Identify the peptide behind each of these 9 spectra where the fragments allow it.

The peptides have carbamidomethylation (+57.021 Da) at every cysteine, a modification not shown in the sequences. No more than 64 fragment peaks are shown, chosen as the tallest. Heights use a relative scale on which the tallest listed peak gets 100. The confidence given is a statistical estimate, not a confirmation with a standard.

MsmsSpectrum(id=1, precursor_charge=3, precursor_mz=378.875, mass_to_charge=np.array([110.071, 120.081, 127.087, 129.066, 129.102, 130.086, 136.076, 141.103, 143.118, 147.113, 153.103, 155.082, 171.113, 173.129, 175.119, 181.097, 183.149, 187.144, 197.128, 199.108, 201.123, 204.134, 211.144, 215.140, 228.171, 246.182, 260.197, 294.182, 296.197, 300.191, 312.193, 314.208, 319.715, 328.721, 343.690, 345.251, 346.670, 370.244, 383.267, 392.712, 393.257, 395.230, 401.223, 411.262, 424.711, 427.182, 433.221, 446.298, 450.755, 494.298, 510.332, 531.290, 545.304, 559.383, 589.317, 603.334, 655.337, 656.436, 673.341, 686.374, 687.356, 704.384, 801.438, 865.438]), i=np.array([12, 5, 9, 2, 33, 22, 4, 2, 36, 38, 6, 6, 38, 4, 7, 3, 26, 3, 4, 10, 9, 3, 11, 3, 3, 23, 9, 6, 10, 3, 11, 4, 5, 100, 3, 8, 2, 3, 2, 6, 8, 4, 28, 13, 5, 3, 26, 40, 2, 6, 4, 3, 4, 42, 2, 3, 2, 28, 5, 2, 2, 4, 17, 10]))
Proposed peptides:
- VAVPM[+15.9949]RFNGK (fairly high)
Bond coverage: 4 of 9 | Protein's organism: Homo sapiens
Peak labels: y1 = 147.113, b2 = 171.113, a2 = 143.118, y1-H2O = 129.102, y7-CH4SO^2 = 401.223, y7^2 = 433.221, y1-NH3 = 130.086, y7-CH4SO = 801.438, y7 = 865.438, b2-H2O = 153.103, y7-NH3^2 = 424.711, Imm-F = 120.081, y6-CH4SO = 704.384, y2 = 204.134

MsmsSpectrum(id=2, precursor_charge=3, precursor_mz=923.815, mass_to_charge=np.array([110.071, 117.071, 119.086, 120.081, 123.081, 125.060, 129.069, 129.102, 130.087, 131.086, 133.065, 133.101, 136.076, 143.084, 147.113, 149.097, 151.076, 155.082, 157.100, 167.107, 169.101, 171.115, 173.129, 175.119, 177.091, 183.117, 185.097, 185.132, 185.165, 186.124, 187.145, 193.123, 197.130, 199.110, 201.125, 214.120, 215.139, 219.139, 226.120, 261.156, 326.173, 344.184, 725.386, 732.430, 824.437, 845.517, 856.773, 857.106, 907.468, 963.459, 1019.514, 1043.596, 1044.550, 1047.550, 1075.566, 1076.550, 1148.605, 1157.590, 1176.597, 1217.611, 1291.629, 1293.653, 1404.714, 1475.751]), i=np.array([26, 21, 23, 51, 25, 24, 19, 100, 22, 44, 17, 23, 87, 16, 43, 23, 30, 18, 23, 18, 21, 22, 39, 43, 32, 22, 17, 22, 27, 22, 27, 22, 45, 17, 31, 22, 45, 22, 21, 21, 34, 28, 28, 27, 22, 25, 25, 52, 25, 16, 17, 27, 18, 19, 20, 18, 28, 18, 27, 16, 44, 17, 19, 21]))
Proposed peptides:
- KLVDYILGTYQAIDEDTNKAASNVK (fairly high)
Bond coverage: 9 of 24 | Protein's organism: Homo sapiens
Peak labels: y1-H2O = 129.102, Imm-Y = 136.076, y12 = 1291.629, y1 = 147.113, y21-H2O^2 = 1148.605, y11 = 1176.597, b6 = 732.430, b7 = 845.517, y1-NH3 = 130.087, y14 = 1475.751, y10 = 1047.550, y13 = 1404.714, y21^2 = 1157.590, y19^2 = 1019.514

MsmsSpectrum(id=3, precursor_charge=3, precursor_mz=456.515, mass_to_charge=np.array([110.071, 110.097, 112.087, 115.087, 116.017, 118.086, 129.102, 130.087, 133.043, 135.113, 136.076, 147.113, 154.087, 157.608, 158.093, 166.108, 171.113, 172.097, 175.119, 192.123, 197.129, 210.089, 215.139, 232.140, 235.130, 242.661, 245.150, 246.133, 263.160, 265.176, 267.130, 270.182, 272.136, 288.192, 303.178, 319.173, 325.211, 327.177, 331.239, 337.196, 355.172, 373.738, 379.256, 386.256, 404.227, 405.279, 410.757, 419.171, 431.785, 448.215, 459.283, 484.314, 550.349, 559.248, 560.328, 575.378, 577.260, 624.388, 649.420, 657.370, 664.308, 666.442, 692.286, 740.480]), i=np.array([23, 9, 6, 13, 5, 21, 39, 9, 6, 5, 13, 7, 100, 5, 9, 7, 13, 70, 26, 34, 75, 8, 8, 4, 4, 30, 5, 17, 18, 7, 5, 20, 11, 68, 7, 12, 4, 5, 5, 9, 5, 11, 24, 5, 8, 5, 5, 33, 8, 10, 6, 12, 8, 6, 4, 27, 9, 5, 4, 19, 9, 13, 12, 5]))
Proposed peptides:
- RDM[+15.9949]PCDEESGR (fairly high)
Bond coverage: 8 of 10 | Protein's organism: Homo sapiens
Peak labels: b3 = 419.171, y1 = 175.119, y3 = 319.173, y6 = 692.286, b2 = 272.136, y4 = 448.215, y1-NH3 = 158.093, y5 = 577.260, b3^2 = 210.089, Imm-R-NH3 = 112.087, Imm-C(cam) = 133.043, y5-H2O = 559.248, b3-CH4SO = 355.172, y2 = 232.140

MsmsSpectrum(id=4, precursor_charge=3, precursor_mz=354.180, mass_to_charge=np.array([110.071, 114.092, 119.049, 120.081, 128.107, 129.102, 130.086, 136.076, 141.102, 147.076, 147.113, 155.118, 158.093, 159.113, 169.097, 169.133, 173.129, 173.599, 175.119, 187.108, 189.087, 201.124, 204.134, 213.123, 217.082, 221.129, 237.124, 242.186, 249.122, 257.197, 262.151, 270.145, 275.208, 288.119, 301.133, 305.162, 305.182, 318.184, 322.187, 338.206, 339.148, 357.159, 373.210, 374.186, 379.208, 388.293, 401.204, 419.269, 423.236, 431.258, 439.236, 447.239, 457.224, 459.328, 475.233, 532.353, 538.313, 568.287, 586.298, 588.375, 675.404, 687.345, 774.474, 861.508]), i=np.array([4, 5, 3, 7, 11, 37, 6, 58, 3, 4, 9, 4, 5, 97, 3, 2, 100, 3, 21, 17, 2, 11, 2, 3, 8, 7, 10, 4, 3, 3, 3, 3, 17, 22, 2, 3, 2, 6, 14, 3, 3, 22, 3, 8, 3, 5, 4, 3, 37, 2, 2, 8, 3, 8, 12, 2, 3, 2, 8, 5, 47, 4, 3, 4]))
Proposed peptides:
- KMNTANPER (fairly high)
Bond coverage: 4 of 8 | Protein's organism: Homo sapiens
Peak labels: b3-NH3 = 357.159, y1 = 175.119, b4 = 475.233, b3 = 374.186, a4 = 447.239, y5 = 586.298, y1-NH3 = 158.093, y7^2 = 401.204, y6 = 687.345, b4-H2O = 457.224, y5-H2O = 568.287

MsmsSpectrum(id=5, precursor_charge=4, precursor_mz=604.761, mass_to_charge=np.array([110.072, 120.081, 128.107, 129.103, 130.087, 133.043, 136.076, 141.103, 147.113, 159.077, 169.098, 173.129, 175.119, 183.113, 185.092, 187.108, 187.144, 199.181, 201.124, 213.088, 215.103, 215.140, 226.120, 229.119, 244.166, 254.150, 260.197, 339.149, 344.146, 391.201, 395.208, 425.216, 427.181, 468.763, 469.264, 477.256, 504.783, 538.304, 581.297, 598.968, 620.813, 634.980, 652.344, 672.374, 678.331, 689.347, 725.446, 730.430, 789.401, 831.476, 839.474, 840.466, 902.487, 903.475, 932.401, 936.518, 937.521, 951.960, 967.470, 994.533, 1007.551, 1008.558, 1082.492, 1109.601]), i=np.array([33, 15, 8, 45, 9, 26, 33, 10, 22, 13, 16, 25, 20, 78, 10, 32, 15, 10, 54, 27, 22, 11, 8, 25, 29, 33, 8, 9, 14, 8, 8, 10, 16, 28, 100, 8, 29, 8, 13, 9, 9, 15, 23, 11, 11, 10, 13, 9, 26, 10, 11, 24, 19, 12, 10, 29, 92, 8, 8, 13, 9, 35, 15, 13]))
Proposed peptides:
- CDDKSVENCM[+15.9949]CVLHNLSYR (fairly high)
Bond coverage: 7 of 18 | Protein's organism: Homo sapiens
Peak labels: Imm-H = 110.072, Imm-Y = 136.076, y6 = 789.401, a1 = 133.043, y5 = 652.344, y1 = 175.119, y7 = 902.487, b6-H2O^2 = 344.146, y9^2 = 581.297, y3 = 425.216, y6^2 = 395.208, y4 = 538.304

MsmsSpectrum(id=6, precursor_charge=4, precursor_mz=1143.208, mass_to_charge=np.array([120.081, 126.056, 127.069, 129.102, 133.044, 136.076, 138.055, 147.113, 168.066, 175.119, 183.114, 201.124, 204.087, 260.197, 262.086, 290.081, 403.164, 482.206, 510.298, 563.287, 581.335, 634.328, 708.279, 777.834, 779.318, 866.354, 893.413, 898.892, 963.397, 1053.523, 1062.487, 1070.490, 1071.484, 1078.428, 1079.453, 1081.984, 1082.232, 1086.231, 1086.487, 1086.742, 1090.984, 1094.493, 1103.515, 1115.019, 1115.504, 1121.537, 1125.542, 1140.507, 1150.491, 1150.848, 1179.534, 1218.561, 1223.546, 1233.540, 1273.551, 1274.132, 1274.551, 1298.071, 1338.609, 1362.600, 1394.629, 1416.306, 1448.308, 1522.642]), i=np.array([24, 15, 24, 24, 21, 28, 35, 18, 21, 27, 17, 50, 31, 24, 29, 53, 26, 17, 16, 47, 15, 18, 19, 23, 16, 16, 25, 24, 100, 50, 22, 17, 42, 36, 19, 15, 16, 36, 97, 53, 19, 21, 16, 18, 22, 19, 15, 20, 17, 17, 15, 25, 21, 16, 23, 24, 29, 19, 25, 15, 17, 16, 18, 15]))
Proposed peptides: not identified

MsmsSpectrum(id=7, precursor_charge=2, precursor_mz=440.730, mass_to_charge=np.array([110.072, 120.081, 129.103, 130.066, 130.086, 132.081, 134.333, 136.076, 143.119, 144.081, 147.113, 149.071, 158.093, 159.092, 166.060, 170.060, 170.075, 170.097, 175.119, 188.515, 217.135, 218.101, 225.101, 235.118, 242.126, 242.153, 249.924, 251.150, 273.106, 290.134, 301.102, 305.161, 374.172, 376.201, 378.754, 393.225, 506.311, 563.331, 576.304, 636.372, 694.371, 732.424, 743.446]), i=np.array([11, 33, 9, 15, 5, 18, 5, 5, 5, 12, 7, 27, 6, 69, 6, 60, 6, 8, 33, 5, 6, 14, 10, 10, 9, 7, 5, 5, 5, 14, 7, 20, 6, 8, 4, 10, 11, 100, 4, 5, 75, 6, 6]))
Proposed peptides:
- WMGIAFR (fairly high)
Bond coverage: 5 of 6 | Protein's organism: Homo sapiens
Peak labels: y5 = 563.331, y6 = 694.371, Imm-W = 159.092, Imm-F = 120.081, y1 = 175.119, y2-NH3 = 305.161, a2 = 290.134, y4 = 506.311, y3 = 393.225, y3-NH3 = 376.201, y1-NH3 = 158.093

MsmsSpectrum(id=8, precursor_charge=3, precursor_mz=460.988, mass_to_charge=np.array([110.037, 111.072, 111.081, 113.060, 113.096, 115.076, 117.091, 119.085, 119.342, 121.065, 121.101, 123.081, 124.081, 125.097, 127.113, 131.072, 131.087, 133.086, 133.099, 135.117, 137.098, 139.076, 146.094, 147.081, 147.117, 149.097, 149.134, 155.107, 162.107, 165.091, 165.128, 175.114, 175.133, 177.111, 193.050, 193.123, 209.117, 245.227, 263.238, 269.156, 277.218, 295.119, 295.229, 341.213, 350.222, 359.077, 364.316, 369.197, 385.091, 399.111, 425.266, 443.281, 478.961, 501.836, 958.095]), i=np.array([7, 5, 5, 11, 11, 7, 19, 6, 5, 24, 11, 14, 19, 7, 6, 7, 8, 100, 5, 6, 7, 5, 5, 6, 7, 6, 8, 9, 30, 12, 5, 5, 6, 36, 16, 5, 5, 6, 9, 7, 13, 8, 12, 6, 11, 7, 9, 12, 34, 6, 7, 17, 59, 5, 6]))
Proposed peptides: none found

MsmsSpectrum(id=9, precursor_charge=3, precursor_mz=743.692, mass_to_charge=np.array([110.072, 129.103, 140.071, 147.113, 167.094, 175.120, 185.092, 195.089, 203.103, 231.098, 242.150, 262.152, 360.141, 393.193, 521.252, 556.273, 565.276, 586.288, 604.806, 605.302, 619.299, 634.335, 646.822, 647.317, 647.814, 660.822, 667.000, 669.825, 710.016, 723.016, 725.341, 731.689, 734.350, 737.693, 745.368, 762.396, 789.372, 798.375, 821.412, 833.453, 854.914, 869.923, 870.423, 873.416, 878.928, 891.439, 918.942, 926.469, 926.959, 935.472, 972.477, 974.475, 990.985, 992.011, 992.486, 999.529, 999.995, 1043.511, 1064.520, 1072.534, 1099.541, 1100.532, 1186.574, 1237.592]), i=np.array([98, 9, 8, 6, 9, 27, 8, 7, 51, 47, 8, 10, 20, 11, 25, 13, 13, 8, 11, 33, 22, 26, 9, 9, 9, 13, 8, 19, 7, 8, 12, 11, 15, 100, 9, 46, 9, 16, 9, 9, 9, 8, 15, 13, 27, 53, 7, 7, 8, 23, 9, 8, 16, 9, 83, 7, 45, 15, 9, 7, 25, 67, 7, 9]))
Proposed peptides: not identified

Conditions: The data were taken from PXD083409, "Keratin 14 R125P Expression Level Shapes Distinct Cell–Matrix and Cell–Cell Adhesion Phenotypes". The sample under study is from Homo sapiens. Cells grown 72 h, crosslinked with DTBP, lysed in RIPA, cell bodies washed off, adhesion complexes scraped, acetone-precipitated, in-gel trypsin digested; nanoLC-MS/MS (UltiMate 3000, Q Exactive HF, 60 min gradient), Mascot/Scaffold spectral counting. Proteins were proteolysed with trypsin. Instrument used: Q Exactive HF.